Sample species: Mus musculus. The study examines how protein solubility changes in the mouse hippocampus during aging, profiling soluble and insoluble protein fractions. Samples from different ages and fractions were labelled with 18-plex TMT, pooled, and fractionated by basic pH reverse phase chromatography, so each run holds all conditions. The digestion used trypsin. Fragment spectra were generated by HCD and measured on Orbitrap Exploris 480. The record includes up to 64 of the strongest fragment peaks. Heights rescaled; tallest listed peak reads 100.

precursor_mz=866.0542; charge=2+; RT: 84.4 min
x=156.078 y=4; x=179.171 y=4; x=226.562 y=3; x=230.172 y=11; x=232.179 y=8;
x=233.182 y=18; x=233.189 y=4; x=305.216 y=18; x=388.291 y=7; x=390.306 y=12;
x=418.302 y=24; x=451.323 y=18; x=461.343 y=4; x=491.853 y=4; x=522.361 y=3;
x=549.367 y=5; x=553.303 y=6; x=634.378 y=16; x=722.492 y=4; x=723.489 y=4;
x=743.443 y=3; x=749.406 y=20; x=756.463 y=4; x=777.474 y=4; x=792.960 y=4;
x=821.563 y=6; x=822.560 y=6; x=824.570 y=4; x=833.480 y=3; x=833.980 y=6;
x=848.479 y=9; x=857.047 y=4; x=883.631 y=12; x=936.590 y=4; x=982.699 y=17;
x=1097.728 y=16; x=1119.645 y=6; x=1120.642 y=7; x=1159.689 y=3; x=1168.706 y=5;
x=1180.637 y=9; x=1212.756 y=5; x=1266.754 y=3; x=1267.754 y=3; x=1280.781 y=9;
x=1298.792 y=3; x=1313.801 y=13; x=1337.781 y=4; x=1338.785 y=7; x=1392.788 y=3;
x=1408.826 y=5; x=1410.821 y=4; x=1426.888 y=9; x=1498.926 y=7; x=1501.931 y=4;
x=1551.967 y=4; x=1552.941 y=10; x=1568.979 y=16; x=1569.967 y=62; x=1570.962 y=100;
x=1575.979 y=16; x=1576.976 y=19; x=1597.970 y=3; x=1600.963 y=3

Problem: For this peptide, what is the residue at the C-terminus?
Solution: Lysine, written K.

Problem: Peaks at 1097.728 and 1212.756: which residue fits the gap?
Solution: Here the gap is 115.028, a match for aspartate (D) with its residue mass of 115.027.

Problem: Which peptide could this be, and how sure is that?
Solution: [TMTpro]-LTDDVK[TMTpro]K[TMTpro]
Confidence in the match: high

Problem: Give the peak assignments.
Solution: 305.216 = cleaved tag | 390.306 = a1 | 418.302 = b1 | 451.323 = y1 | 549.367 = y4^2 | 634.378 = b3 | 749.406 = b4 | 848.479 = b5 | 857.047 = precursor-18^2 | 883.631 = y2 | 982.699 = y3 | 1097.728 = y4 | 1212.756 = y5 | 1280.781 = b6 | 1313.801 = y6

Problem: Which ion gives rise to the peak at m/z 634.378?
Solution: Identity of m/z 634.378: b3 - the first 3 residues (LTD), charge 1+.

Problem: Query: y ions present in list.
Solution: y1, y2, y3, y4, y5 and y6.

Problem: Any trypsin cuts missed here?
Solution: The enzyme failed to cut after K6, giving a count of 1.

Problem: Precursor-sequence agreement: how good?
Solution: The mass error is +10.3 ppm, as the calculated m/z is 866.0453.